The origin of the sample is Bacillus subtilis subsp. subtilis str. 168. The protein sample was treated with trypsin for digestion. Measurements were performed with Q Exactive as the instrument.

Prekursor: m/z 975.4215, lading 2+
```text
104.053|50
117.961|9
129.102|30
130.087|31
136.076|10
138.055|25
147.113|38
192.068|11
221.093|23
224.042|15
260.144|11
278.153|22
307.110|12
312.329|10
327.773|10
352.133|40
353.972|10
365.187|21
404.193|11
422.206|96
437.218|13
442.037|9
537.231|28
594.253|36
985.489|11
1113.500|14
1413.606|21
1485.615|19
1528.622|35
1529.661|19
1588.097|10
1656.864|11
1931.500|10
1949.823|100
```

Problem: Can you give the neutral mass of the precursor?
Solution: Result 1948.828 Da; calc: (m/z − 1.00728) × 2.

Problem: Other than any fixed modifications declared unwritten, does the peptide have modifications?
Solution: Yes, specifically deamidation on N13.

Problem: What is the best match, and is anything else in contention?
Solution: YGMIYVDRDNEGN(deam)GSMK
How sure: 99%

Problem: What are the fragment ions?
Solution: 104.053 -> imm(M), 129.102 -> y1-H2O, 130.087 -> y1-NH3, 136.076 -> imm(Y), 147.113 -> y1, 221.093 -> b2, 260.144 -> y2-H2O, 278.153 -> y2, 352.133 -> b3, 365.187 -> y3, 404.193 -> y4-H2O, 422.206 -> y4, 537.231 -> y5, 594.253 -> y6, 1113.500 -> b9, 1413.606 -> b12, 1485.615 -> y13, 1528.622 -> b13, 1949.823 -> parent